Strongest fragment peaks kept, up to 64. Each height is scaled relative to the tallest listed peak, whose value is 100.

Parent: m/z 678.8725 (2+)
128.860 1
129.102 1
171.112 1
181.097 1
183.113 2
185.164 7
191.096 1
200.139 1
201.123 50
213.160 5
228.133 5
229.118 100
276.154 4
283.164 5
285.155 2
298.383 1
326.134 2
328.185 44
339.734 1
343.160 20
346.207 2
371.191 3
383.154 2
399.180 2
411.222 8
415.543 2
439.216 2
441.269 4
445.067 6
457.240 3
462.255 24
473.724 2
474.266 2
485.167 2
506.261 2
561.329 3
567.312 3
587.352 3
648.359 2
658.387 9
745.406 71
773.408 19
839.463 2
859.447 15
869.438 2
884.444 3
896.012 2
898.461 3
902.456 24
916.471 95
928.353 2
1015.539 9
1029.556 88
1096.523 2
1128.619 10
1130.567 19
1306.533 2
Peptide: DLVLGNPSVSVEK (confidence 99%)
Modified residues: none | Calculated mass: 1355.7296 Da | Precursor error: +0.6 ppm | Explained intensity: 75% | Measured neutral mass: 1355.730 Da | Order not shown by the fragments: D1-L2, S10-V11, E12-K13
Assigned peaks: 276.154 y2+; 462.255 y4+; 561.329 y5+; 648.359 y6+; 745.406 y7+; 859.447 y8+; 916.471 y9+; 1029.556 y10+; 1128.619 y11+; 229.118 b2+; 328.185 b3+; 441.269 b4+; 129.102 y1-H2O+; 898.461 y9-H2O+; 201.123 a2+; 171.112 internal-LG; 185.164 internal-LV-CO; 213.160 internal-LV; 285.155 internal-LGN; 371.191 internal-PSVS

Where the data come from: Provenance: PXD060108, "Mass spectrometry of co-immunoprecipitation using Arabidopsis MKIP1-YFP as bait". The biological source of the sample is Arabidopsis thaliana. Sample conditions: strain: Col-0; extract: anti-YFP co-immunoprecipitate. Proteolytic enzyme: trypsin. The instrument used was Q Exactive. Fragment peaks have been charge-reduced to 1+ wherever their charge could be determined.